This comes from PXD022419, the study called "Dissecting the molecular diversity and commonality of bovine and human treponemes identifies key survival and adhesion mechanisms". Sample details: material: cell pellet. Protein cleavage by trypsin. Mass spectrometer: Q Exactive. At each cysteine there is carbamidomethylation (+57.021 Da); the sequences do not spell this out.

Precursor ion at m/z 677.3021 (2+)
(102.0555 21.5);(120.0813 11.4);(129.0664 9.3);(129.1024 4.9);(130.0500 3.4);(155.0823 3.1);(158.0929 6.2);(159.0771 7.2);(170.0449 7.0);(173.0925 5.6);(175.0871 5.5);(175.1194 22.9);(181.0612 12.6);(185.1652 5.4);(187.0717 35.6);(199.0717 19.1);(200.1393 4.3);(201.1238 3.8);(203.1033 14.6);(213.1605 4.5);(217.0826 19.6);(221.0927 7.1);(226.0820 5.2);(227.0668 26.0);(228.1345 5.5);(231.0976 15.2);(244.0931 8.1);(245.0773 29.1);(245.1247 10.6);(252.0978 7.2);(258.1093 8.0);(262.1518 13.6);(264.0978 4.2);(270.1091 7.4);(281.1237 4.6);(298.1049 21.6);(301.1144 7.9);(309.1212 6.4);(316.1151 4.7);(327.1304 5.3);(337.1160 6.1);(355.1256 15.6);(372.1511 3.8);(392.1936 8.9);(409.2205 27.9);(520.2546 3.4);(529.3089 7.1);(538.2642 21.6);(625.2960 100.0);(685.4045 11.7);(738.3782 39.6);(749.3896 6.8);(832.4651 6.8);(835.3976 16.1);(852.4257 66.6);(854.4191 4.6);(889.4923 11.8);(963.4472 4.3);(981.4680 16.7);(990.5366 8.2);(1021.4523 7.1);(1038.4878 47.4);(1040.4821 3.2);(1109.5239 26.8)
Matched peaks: 175.1194 -> y1+ +R; 262.1518 -> y2+ +S; 409.2205 -> y3+ +F; 538.2642 -> y4+ +E; 625.2960 -> y5+ +S; 738.3782 -> y6+ +L; 852.4257 -> y7+ +N; 981.4680 -> y8+ +E; 1038.4878 -> y9+ +G; 1109.5239 -> y10+ +A; 245.0773 -> b2+ +ED; 316.1151 -> b3+ +A; 158.0929 -> y1-NH3+; 245.1247 -> y2-NH3+; 392.1936 -> y3-NH3+; 520.2546 -> y4-H2O+; 835.3976 -> y7-NH3+; 963.4472 -> y8-H2O+; 1021.4523 -> y9-NH3+; 227.0668 -> b2-H2O+; 298.1049 -> b3-H2O+; 355.1256 -> b4-H2O+; 102.0555 -> a1+; 217.0826 -> a2+; 129.0664 -> int. AG; 159.0771 -> int. DA-CO; 187.0717 -> int. DA; 200.1393 -> int. NL-CO; 201.1238 -> int. LS; 226.0820 -> int. EN-H2O; 228.1345 -> int. NL; 244.0931 -> int. EN; 258.1093 -> int. AGE; 301.1144 -> int. GEN; 372.1511 -> int. AGEN; 120.0813 -> imm F
Likeliest peptide: EDAGENLSEFSR 99%
Mods: none
Formula: C55H84N16O24
Precursor mass error: +3.8 ppm
Cleavages seen: 10 of 11
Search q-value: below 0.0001
Observed mass: 1352.590 Da
Stretches of unproven order: E1-D2